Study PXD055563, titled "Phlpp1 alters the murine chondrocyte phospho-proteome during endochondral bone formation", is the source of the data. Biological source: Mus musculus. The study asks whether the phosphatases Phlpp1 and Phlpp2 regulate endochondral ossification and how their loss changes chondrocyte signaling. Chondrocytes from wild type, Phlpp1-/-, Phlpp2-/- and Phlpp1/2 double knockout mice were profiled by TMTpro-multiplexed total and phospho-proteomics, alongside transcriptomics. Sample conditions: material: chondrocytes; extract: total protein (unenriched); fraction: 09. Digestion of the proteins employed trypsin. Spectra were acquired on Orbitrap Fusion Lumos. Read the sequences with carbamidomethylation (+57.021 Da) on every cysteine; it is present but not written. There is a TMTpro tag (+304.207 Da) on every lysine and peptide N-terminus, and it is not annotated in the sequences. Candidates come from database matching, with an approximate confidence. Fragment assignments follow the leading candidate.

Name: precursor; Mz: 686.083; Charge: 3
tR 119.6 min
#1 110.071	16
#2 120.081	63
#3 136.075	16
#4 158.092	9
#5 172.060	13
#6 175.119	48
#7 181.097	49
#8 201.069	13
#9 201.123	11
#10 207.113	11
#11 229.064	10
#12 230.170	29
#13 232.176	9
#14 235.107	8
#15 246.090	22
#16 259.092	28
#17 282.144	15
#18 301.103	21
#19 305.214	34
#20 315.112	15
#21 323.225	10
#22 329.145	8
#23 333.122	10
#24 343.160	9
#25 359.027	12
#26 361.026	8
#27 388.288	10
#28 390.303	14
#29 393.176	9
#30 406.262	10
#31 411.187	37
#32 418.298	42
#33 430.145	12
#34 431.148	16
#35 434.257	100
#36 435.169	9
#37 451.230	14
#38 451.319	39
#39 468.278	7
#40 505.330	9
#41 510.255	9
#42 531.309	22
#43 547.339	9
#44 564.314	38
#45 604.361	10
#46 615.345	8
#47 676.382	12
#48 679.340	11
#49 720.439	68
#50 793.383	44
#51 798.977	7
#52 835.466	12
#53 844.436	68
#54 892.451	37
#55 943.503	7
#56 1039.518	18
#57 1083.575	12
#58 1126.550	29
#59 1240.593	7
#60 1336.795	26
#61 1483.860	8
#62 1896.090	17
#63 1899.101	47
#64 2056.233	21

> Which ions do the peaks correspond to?
Imm-F 120.081 | y1-NH3 158.092 | y1 175.119 | cleaved tag 305.214 | a1 390.303 | b1 418.298 | b2 547.339 | b3 676.382 | y6 720.439 | b8++ 798.977 | y7 835.466 | b6 1336.795 | b7 1483.860 | precursor 2056.233

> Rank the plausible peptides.
IEEIKDFLLTAR
Reliability: confident

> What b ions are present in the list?
b1, b2, b3, b6, b7 and b8.

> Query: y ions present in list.
y1, y6 and y7.